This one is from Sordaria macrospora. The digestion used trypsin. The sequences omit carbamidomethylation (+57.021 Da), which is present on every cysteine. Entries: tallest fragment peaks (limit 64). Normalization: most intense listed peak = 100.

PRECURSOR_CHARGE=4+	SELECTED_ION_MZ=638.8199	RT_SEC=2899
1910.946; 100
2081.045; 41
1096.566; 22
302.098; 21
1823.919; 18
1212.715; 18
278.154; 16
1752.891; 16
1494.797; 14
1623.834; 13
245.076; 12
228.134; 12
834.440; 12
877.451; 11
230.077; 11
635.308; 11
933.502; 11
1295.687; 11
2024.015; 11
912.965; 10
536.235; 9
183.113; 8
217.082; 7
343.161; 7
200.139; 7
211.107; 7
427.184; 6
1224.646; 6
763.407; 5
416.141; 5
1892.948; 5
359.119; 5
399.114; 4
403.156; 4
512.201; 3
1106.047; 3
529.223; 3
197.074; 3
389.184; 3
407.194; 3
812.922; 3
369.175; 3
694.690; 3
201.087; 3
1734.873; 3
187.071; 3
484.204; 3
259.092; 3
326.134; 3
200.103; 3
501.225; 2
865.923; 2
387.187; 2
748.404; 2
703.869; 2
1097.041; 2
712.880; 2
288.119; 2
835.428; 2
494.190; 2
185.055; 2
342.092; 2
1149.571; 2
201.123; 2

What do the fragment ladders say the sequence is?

The precursor at m/z 638.8199, charge 4+, has a neutral mass of 2551.250 Da.

In the y series, reading runs from the C-terminus and begins at water plus a proton (19.018):
y2 278.154: +259.136 = a gap, perhaps K + M
y3 407.194: +129.040 = E
y4 536.235: +129.041 = E
y5 635.308: +99.073 = V
y6 763.407: +128.099 = K
y7 834.440: +71.033 = A
y8 933.502: +99.062 = V
y9 1096.566: +163.064 = Y
y10 1224.646: +128.080 = K
y11 1295.687: +71.041 = A
y13 1494.797: +199.110 = a gap, perhaps A + Q
y14 1623.834: +129.037 = E
y15 1752.891: +129.057 = E
y16 1823.919: +71.028 = A
y17 1910.946: +87.027 = S
y18 2024.015: +113.069 = L/I
y19 2081.045: +57.030 = G
Taking the last y ion from MH+ leaves 471.21 = an open gap

Beginning at a proton (1.007), read the b ions from the N-terminus:
b2 228.134: +227.127 = a gap, perhaps A + R, or L/I + N, or Q + V
b3 343.161: +115.027 = D
b 529.223: +186.062 = a gap, perhaps W, or A + D, or E + G

Across the two ladders, b 343.161 to the complement of y 2081.045: 129.06 = E

Reading, N- to C-terminus: [gap 227.127]DEGLSAEE[gap 199.110]AKYVAKVEE[gap 259.136] (unresolved stretches are given as masses). I and L are not distinguished.

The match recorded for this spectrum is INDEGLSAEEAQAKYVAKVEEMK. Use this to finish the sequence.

227.127: IN, 227.127 by calculation
199.110: AQ, 199.096 by calculation
259.136: MK, 259.135 by calculation
Its calculated mass is 2551.248 Da, and the precursor gives 2551.250.

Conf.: 99%
Peak labels: y17 (1910.946), y19 (2081.045), y9 (1096.566), int(DEG) (302.098), y16 (1823.919), y2 (278.154), y15 (1752.891), y13 (1494.797), y14 (1623.834), int(DE) (245.076), b2 (228.134), y7 (834.440), int(ND) (230.077), y5 (635.308), y8 (933.502), y11 (1295.687), y18 (2024.015), y4 (536.235), int(LS-H2O) (183.113), int(DE-CO) (217.082), b3 (343.161), a2 (200.139), b2-NH3 (211.107), y10 (1224.646), y6 (763.407), int(NDEG) (416.141), y17-H2O (1892.948), int(NDE) (359.119), b5-NH3 (512.201), b5 (529.223), y3-H2O (389.184), y3 (407.194), int(AE) (201.087), y15-H2O (1734.873), int(EG) (187.071), int(EE) (259.092), b3-NH3 (326.134), int(AQ) (200.103), a5 (501.225), int(EGLS) (387.187), y12-NH3++ (703.869), y20-NH3++ (1097.041), int(SAE) (288.119), int(LS) (201.123)